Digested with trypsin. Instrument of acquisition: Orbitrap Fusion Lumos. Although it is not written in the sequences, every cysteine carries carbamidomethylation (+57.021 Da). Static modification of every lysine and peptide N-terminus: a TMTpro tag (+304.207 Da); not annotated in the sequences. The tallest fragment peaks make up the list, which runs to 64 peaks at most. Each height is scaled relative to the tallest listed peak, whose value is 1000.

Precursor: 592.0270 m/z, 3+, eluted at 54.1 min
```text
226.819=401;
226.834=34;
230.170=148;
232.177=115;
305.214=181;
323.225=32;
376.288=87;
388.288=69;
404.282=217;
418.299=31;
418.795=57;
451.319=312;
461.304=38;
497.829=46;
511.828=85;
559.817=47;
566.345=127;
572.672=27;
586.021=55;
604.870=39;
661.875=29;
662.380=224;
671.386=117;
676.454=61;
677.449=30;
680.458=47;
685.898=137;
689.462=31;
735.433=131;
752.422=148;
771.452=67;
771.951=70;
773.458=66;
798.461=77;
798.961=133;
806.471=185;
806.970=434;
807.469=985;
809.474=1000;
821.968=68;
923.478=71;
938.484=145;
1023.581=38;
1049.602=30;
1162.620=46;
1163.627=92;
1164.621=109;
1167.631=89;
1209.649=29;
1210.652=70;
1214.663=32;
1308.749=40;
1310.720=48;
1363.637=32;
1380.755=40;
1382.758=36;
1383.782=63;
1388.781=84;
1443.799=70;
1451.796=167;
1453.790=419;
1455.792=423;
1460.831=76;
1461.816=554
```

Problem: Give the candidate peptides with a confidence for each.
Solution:
#1 VKGEWDK	very high

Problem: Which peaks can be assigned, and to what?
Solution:
451.319,y1
662.380,b6 2+
404.282,b1
305.214,intact tag
752.422,y3
938.484,y5
685.898,y6 2+
566.345,y2
376.288,a1
511.828,b4 2+
418.795,b2 2+
586.021,precursor-H2O 3+
604.870,b5 2+